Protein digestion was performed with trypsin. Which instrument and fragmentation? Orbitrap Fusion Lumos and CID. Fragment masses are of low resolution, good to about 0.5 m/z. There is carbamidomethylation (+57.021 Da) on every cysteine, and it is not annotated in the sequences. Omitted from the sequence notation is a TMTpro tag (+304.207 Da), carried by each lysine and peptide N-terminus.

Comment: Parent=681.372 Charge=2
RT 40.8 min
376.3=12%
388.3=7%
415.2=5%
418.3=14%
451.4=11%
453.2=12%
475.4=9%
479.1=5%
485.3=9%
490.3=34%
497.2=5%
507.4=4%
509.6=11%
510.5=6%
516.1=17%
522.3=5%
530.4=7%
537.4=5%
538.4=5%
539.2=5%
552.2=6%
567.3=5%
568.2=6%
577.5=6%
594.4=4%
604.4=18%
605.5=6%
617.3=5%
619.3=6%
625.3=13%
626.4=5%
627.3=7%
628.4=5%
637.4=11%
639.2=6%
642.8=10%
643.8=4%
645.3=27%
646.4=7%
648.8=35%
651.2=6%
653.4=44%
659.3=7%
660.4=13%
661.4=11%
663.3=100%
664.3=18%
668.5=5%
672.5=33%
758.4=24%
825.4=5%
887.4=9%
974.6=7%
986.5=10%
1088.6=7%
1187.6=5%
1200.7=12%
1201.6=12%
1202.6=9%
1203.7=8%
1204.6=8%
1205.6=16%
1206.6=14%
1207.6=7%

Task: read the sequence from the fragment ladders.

The precursor at m/z 681.372 with charge 2+ has a neutral mass of 1360.729 Da.

y series read C-terminus first; origin at water plus a proton (19.018):
y? 388.3: +369.3 = unidentified residues
y? 758.4: +370.1 = unidentified residues
y? 887.4: +129.0 = E
y? 986.5: +99.1 = V
The last y ion falls 375.2 short of MH+, which corresponds to A with the terminal +304.21

In the b series, reading runs from the N-terminus and begins at a proton (1.007):
b1 376.3: +375.3 = A with the terminal +304.21
b2 475.4: +99.1 = V
b? 974.6: +499.2 = unidentified residues
b? 1088.6: +114.0 = N
b? 1187.6: +99.0 = V
Whole peptide (MH+, less water) minus the last b ion: 156.1 = R

These steps get as far as AVE[370.1]NVR, leaving the gaps open.

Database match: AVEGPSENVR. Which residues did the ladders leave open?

Gap 370.1 -> GPSE (370.149)
Whole peptide: calculated 1360.727 Da, measured 1360.729.

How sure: 99%
Annotation:
- 376.3: b1
- 388.3: y3
- 475.4: b2
- 604.4: b3 or y5
- 672.5: parent-H2O 2+
- 758.4: y7
- 887.4: y8
- 974.6: b7
- 986.5: y9
- 1088.6: b8
- 1187.6: b9